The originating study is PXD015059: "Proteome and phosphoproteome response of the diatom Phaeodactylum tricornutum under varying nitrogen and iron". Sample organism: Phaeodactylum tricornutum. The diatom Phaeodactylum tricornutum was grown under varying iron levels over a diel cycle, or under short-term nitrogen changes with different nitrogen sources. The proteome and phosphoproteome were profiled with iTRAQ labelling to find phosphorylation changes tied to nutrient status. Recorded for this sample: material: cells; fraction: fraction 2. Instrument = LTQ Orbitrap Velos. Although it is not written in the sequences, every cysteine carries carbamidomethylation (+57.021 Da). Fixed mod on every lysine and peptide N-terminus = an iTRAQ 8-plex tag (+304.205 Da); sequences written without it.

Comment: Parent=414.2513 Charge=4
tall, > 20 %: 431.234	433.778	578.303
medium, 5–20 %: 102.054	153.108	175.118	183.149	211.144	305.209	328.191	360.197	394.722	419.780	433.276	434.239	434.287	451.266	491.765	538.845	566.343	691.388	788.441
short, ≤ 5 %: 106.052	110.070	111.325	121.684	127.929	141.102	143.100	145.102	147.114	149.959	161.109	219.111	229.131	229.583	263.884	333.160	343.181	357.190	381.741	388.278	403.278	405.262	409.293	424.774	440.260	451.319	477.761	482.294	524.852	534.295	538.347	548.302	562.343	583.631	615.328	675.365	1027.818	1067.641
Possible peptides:
- EKPLFANAR | confident
Modifications: only the fixed ones | Elemental formula: C61[13C]14H124N20[15N]2O19 | Precursor mass error: -3.8 ppm | Share of listed intensity explained: 61% | Bonds covered: 6 of 8 | Observed mass: 1652.976 Da | Order not fixed by the main ion series: E1-K2, N7-A8
Annotated peaks: 433.778 (b2++), 578.303 (y5), 431.234 (y4), 183.149 (PL-CO internal), 691.388 (y6), 538.845 (b4++), 434.287 (b2++ iso1), 788.441 (y7), 305.209 (whole tag), 394.722 (y7++), 360.197 (y3), 175.118 (y1), 211.144 (PL internal), 102.054 (immonium E), 219.111 (FA internal), 424.774 (b2-H2O++), 229.131 (y2-NH3)